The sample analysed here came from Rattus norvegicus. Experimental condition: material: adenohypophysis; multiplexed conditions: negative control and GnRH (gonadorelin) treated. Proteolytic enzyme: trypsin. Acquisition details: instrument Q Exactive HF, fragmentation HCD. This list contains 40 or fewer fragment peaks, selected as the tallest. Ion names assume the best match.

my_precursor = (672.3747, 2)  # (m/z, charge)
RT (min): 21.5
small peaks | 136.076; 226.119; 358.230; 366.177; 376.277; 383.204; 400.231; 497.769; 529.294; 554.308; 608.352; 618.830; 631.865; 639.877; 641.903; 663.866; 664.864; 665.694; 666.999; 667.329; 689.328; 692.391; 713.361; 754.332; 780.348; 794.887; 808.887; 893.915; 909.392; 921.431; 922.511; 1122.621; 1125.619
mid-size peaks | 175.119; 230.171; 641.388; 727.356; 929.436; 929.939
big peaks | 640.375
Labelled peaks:
y1: 376.277
b1: 358.230
p-CH4SO^2: 640.375
p-NH3^2: 663.866
intact tag: 230.171
Assignment: [+229.1629]-QTNFM[+15.9949]TK[+229.1629], high, 90%
Molecular formula: C53[13C]8H100N12[15N]2O17S | Calculated monoisotopic mass: 1342.7321 Da | Mass error: +2.1 ppm | Explained intensity: 37% | Bonds covered: 2 of 6 | Source protein: Tyrosine--tRNA ligase, cytoplasmic (Yars1, Q4KM49)